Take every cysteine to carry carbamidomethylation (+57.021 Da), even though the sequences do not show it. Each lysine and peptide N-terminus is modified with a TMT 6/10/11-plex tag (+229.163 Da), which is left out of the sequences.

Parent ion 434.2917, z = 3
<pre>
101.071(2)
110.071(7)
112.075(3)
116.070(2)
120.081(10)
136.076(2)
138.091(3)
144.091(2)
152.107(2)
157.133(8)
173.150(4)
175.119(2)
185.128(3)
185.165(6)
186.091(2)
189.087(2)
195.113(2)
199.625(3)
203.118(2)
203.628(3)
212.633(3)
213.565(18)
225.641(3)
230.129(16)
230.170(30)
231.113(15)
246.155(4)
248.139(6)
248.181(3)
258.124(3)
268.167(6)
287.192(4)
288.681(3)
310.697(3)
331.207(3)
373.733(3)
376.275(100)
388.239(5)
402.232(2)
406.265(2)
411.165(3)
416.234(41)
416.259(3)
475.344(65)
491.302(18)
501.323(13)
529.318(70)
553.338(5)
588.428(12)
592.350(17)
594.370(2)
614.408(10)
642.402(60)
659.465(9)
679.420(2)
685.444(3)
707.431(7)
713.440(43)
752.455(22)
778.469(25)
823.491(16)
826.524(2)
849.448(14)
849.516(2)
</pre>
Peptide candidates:
1) GELLALVK | 99%
PTMs: only the fixed ones | Formula: C55[13C]8H111N11[15N]2O15 | Theoretical neutral mass: 1299.8532 Da | Precursor error: +0.1 ppm | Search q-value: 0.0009 | Source protein: CDK5 regulatory subunit-associated protein 3 (CDK5RAP3, Q96JB5) | Residues: 177-184 | Residues whose order the peaks leave open: none
Fragment ions: [(376.28, "y1"), (475.34, "y2"), (588.43, "y3"), (659.47, "y4"), (287.19, "b1"), (416.23, "b2"), (529.32, "b3"), (642.40, "b4"), (713.44, "b5"), (826.52, "b6"), (388.24, "a2"), (501.32, "a3"), (614.41, "a4"), (685.44, "a5"), (157.13, "internal LA-CO"), (185.13, "internal LA"), (230.17, "whole tag")]

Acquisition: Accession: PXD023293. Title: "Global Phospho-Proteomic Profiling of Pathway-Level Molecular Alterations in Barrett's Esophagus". Sample: Homo sapiens. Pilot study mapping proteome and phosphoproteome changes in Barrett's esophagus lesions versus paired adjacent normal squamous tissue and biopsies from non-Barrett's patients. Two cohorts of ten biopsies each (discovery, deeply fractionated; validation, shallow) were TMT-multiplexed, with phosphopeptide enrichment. Experimental condition: material: esophageal biopsy; multiplexed: Barrett's esophagus, paired adjacent normal and non-Barrett's control biopsies. The sample was digested using trypsin. The peptides were measured on Q Exactive HF-X. Fragment m/z values are singly charged equivalents where a charge could be assigned, and as recorded otherwise.